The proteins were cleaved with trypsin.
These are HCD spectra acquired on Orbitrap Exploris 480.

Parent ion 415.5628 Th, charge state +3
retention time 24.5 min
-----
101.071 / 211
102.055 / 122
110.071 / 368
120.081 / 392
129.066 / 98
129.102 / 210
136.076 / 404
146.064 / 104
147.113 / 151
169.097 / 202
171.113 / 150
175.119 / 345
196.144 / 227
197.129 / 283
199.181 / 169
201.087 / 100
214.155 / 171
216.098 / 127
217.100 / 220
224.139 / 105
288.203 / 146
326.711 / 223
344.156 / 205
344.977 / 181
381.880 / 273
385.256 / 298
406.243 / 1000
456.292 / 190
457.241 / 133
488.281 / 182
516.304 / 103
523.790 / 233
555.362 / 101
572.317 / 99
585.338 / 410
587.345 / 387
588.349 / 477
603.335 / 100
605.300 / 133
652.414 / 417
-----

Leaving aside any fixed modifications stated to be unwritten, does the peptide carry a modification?
No, none to report.

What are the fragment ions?
175.12 is y1 +R, 288.20 is y2 +L, 385.26 is y3 +P, 555.36 is y5 +GL, 652.41 is y6 +P, 326.71 is y6(2+), 523.79 is y10(2+), 572.32 is y11(2+) +P, 381.88 is y11(3+), 171.11 is a2, 102.06 is immonium E, 110.07 is immonium H

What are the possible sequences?
* TPAEGHPGLPLR	almost certain, 99%